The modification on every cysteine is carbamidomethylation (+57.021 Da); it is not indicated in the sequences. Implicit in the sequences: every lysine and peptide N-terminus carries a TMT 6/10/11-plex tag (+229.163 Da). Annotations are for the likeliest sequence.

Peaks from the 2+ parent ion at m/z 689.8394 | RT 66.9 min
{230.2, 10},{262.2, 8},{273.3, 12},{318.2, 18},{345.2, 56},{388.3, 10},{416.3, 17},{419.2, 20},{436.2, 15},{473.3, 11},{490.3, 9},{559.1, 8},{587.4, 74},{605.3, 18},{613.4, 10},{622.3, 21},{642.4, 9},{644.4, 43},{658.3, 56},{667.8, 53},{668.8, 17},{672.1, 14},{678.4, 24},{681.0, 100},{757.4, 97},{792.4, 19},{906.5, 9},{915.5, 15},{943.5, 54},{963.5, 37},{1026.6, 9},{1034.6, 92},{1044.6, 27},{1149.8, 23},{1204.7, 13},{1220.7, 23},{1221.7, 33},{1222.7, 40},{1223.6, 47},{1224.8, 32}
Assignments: 436.2 -> y3, 622.3 -> y4, 792.4 -> y6, 906.5 -> y7, 963.5 -> y8, 1034.6 -> y9, 345.2 -> b1, 416.3 -> b2, 473.3 -> b3, 587.4 -> b4, 757.4 -> b6, 943.5 -> b7, 1044.6 -> b8, 1204.7 -> b9, 318.2 -> y2-NH3, 419.2 -> y3-NH3, 605.3 -> y4-NH3, 1026.6 -> b8-H2O, 388.3 -> a2, 915.5 -> a7, 681.0 -> p-H2O(2+)
Likeliest peptide: DAGNVAWTCR
ID confidence: 0.95
Modifications: only the fixed ones; Monoisotopic mass: 1377.6662 Da; Share of listed intensity explained: 61%; Protein's organism: Paratrimastix pyriformis; Neutral mass: 1377.664 Da; Order not fixed by the main ion series: V5-A6

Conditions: Sample organism: Paratrimastix pyriformis. Experimental condition: material: cells; tmt channels: differential centrifugation subcellular fractions (LOPIT). The protease here was trypsin. Instrument used: Orbitrap Fusion. Fragmentation used: CID. Fragment masses are of low resolution, good to about 0.5 m/z.